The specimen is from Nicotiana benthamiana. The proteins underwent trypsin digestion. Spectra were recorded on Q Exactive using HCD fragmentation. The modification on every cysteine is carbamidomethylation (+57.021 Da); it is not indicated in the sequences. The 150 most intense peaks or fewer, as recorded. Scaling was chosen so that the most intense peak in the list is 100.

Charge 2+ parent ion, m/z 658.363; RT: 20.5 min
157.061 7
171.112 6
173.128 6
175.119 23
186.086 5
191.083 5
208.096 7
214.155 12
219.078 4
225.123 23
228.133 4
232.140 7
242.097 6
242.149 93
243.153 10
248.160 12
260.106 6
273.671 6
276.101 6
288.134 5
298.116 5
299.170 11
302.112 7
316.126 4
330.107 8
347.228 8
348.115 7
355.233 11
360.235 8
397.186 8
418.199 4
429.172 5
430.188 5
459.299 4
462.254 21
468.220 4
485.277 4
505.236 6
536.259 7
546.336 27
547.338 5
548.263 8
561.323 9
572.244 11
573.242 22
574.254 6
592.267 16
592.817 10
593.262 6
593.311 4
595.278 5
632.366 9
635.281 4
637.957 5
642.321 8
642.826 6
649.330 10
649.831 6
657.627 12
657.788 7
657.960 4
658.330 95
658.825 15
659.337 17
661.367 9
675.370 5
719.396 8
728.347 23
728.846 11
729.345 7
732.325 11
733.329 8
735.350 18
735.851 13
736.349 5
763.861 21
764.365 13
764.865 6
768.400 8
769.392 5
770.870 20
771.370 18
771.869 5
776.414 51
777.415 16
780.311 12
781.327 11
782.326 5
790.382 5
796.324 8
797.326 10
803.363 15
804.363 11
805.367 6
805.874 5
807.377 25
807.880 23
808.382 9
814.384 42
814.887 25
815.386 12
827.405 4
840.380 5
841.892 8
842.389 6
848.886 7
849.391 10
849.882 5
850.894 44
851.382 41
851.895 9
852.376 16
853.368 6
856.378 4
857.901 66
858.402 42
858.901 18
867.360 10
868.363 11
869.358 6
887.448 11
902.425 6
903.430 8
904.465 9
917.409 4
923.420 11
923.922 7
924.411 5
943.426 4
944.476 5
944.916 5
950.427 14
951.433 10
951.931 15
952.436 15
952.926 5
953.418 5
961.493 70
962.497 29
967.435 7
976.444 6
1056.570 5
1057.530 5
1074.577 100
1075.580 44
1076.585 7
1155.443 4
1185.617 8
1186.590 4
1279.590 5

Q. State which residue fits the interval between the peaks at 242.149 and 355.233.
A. Observed 113.084, residue mass 113.084, matched to leucine or isoleucine (L/I).

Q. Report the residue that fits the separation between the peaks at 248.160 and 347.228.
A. Taking the difference yields 99.068, in agreement with valine (V), residue mass 99.068.

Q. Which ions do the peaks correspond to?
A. y2 (248.160), y3 (347.228), y4 (462.254), y5 (561.323), y6 (632.366), y7 (719.396), y8 (776.414), y9 (904.465), y10 (961.493), y11 (1074.577), b2 (242.149), b3 (355.233), y9-NH3 (887.448), y11-H2O (1056.570), y12-NH3 (1185.617), y12-H2O++ (592.817), y12-NH3++ (593.311), b2-NH3 (225.123), a2 (214.155), QLG internal (299.170), b2 13C (243.153), y8 13C (777.415), y10 13C (962.497), y11 13C (1075.580), y11 13C2 (1076.585)

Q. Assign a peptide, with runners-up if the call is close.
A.
1. IQLGQGSAVDVTK, confident

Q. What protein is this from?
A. Mitochondrial dicarboxylate/tricarboxylate transporter DTC-like (LOC104243121, A0A1U7Y3P2, Nicotiana sylvestris), residues 41 to 53; number of other genes with the same peptide: 3.

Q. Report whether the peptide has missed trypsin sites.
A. No.

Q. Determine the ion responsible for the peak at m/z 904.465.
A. Assignment for m/z 904.465: y9, i.e. the last 9 residues (QGSAVDVTK), charge 1+.